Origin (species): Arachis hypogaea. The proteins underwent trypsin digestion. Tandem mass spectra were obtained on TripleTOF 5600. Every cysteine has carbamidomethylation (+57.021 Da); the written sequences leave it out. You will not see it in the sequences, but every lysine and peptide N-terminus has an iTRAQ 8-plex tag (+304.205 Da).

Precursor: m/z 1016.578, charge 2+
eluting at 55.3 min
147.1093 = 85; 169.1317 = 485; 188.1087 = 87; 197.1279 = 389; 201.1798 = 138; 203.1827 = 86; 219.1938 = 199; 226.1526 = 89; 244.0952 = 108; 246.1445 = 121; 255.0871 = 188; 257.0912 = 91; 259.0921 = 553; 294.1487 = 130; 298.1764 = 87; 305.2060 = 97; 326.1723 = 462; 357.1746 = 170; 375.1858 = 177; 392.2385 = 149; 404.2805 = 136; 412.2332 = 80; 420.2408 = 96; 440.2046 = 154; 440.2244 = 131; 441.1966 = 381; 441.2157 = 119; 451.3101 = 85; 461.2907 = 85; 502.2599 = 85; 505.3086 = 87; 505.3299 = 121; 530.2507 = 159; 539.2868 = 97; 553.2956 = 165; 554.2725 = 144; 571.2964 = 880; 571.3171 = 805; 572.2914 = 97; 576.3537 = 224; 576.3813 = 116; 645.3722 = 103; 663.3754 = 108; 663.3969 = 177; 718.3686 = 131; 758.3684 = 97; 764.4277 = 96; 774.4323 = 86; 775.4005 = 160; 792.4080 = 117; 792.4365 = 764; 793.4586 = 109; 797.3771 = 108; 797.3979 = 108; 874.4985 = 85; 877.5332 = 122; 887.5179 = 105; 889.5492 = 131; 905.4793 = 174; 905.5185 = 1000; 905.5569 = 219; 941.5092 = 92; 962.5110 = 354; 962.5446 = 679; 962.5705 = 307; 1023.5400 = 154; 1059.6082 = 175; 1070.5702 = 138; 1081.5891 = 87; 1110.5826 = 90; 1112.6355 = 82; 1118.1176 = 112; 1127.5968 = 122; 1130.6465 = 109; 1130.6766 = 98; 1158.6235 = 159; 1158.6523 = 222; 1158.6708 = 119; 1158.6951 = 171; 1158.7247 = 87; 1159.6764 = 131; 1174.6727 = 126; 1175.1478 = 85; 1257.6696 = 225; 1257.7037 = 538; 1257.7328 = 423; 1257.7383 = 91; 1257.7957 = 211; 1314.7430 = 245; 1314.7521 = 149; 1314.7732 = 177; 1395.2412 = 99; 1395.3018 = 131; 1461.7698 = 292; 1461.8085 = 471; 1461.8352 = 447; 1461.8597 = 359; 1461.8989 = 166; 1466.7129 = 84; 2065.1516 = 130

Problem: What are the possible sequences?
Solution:
- SLASEIGPVVGFPVENL (0.99)

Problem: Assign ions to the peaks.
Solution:
  246.1445 y2
  375.1858 y3
  571.3171 y5
  718.3686 y6
  775.4005 y7
  1070.5702 y10
  1127.5968 y11
  392.2385 b1
  505.3299 b2
  663.3969 b4
  792.4365 b5
  905.5185 b6
  962.5446 b7
  1059.6082 b8
  1158.6708 b9
  1257.7383 b10
  1314.7521 b11
  1461.8352 b12
  357.1746 y3-H2O
  553.2956 y5-H2O
  554.2725 y5-NH3
  758.3684 y7-NH3
  1110.5826 y11-NH3
  774.4323 b5-H2O
  887.5179 b6-H2O
  877.5332 a6
  1130.6766 a9
  326.1723 PVE internal
  1159.6764 b9 isotope

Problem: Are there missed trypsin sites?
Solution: No site was missed.

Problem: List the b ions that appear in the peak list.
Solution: b1, b2, b4, b5, b6, b7, b8, b9, b10, b11 and b12.